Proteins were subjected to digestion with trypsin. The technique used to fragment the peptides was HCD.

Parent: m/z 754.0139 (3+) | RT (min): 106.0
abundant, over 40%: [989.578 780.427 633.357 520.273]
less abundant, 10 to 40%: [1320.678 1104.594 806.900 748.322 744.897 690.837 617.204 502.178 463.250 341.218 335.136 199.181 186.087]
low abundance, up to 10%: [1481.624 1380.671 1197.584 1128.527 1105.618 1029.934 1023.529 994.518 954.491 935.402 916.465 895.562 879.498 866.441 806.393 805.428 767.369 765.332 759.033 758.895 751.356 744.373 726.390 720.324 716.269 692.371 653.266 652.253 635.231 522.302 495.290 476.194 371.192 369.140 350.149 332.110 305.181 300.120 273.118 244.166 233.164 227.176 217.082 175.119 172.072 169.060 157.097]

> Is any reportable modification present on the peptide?
The answer is no.

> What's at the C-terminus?
K, that is, lysine.

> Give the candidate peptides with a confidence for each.
GNYWMLDPSSDDVFIGGTTGK
Reliability: 99%

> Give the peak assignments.
y3 305.181, y5 463.250, y6 520.273, y7 633.357, y8 780.427, y9 879.498, y10 994.518, y14 1380.671, y14++ 690.837, b2 172.072, b3 335.136, b5 652.253, b6 765.332, b5-NH3 635.231, b6-NH3 748.322, internal-DPS 300.120, internal-YW 350.149, internal-PSSDD 502.178